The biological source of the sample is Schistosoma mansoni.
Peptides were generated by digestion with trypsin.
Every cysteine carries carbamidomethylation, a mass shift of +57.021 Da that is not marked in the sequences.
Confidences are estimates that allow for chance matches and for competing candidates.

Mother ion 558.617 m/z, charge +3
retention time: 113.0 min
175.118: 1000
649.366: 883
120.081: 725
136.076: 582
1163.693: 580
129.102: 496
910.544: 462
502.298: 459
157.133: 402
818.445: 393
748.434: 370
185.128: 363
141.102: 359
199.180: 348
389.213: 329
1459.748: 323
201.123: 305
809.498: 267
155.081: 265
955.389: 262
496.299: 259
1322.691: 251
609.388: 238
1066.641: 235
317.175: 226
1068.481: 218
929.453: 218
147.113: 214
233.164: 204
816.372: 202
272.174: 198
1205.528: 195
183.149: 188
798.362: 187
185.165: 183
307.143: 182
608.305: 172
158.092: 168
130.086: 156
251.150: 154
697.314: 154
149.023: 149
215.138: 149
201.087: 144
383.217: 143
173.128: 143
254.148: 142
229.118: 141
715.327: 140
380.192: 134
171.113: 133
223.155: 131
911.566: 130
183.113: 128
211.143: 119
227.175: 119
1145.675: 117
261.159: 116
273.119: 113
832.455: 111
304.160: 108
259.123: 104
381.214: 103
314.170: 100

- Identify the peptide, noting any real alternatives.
  LLLEHLEETYEER
Est. probability: 99%

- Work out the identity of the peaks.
  Y immonium at 136.076 | y1-NH3 at 158.092 | y1 at 175.118 | a2 at 199.180 | b2 at 227.175 | y2 at 304.160 | internal LEH at 380.192 | y5 at 697.314 | y11-H2O 2+ at 715.327 | y7 at 955.389 | y8 at 1068.481 | y9 at 1205.528

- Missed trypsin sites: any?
  No site was missed.

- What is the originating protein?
  Glutathione S-transferase class-mu 26 kDa isozyme (P15964), residues 19 to 31 (not unique: other genes encoding it, 1).

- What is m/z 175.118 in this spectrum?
  The ion observed at m/z 175.118 is y1. It represents the last residue (R), charge 1+.